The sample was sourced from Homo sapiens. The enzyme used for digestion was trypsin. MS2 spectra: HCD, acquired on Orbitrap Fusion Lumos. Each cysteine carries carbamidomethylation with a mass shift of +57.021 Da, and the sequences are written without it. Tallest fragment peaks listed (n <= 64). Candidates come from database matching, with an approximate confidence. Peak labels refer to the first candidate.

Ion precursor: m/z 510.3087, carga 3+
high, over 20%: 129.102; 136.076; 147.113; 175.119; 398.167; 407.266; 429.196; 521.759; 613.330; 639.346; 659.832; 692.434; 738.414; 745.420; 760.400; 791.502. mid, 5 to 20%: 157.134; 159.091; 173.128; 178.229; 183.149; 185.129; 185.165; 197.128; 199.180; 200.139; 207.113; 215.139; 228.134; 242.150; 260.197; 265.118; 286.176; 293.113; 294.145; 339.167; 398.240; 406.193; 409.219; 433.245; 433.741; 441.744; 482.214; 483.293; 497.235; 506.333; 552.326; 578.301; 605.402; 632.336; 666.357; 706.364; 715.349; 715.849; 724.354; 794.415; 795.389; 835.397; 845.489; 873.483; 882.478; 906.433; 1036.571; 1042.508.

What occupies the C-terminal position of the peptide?
Lysine, symbol K.

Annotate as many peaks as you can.
147.113  y1
260.197  y2
407.266  y3
506.333  y4
605.402  y5
692.434  y6
791.502  y7
639.346  b6
738.414  b7
129.102  y1-H2O
286.176  internal-VVS
398.167  internal-PGDQ
433.245  internal-SVVF
497.235  internal-PGDQV

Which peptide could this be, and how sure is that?
1) KIPGDQVVSVVFIK [99%]

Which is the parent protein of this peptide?
Basement membrane-specific heparan sulfate proteoglycan core protein (HSPG2, P98160), residues 125 to 138.

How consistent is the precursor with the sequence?
A theoretical m/z of 510.3081 puts the error at +1.2 ppm.

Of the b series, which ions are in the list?
b6 and b7.

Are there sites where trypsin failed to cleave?
Missed after K1; count 1.